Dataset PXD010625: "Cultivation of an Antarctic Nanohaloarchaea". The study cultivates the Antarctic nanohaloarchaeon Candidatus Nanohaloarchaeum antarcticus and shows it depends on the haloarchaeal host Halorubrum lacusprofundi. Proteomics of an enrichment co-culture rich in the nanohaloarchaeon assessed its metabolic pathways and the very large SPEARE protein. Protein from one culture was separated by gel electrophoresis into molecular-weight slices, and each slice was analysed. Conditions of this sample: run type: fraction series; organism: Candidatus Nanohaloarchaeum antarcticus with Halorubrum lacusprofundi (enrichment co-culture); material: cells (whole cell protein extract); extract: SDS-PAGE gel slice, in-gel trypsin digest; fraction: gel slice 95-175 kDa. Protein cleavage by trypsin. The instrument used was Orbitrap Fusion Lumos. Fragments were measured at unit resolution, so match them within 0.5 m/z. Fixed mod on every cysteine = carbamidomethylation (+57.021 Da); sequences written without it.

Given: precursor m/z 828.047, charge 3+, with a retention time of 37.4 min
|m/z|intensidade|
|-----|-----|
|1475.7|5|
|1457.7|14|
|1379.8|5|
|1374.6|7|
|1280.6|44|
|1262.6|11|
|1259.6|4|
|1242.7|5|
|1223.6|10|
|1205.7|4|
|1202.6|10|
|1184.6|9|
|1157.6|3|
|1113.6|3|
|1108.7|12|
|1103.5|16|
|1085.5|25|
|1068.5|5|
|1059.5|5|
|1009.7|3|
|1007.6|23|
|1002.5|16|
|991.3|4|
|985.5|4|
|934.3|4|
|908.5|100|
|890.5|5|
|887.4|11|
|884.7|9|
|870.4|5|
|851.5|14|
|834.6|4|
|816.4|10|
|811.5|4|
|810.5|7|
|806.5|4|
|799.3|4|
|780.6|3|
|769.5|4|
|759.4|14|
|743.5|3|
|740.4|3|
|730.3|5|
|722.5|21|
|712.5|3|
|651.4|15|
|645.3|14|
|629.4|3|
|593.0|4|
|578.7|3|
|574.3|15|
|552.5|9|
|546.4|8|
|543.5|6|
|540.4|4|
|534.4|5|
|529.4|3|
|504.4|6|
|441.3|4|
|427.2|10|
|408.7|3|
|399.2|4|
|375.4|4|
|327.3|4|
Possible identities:
#1 CTPVADADTATDVYDALEAEAKR: 65%
Measured neutral mass: 2481.119 Da
Fragment ions: 408.7 y7(2+); 552.5 b11(2+); 574.3 y5; 816.4 y7; 870.4 y8-NH3; 884.7 y16(2+); 887.4 y8; 890.5 b17(2+); 985.5 y9-NH3; 1002.5 y9; 1085.5 b11-H2O; 1103.5 b11; 1379.8 y12